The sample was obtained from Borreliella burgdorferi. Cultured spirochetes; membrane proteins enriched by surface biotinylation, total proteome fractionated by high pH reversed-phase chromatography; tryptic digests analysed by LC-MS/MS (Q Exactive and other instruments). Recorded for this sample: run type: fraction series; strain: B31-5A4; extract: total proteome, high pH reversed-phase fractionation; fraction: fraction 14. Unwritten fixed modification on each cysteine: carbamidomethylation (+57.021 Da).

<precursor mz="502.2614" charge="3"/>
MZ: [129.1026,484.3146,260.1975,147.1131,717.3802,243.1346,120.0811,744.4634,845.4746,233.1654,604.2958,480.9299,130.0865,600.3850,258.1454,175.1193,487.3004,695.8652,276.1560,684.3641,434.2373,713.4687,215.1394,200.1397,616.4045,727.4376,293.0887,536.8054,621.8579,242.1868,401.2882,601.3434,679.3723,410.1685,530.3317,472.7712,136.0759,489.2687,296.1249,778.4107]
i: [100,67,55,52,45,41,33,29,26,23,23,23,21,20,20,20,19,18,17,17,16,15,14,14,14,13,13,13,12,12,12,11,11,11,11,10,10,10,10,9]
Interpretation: M[+15.9949]DGLNIKIDNVEK (99%)
Modifications: oxidation on M1
Chemical formula: C63H109N17O23S
Precursor error: +1.4 ppm
Bond coverage: 9 of 12
Measured neutral mass: 1503.762 Da
Order taken from the database: G3-L4, N5-I6, N10-V11
Peaks accounted for:
147.11,y1 +K
276.16,y2 +E
489.27,y4 +NV
604.30,y5 +D
717.38,y6 +I
845.47,y7 +K
536.81,y9^2 +NI
621.86,y11^2 +GL
679.37,y12^2 +D
129.10,y1-H2O
130.09,y1-NH3
258.15,y2-H2O
480.93,precursor-CH4SO^3